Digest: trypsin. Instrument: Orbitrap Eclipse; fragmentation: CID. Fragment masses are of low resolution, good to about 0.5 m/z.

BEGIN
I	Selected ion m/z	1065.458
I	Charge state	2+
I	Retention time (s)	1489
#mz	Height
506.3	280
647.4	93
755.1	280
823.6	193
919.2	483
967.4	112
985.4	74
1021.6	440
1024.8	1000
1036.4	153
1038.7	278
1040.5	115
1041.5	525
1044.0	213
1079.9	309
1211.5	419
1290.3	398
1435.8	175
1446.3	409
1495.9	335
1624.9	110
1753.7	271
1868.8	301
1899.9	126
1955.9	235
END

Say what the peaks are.
506.3 [y4]; 919.2 [y8]; 823.6 [b4]; 967.4 [b6]; 1211.5 [b8]; 1495.9 [b11]; 1624.9 [b12]; 1753.7 [b13]; 1868.8 [b14]; 1955.9 [b15]

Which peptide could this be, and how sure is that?
(+304.21)-MEEEGSEDNGLEEDSR
Probability correct: 99%
Other candidates: n/a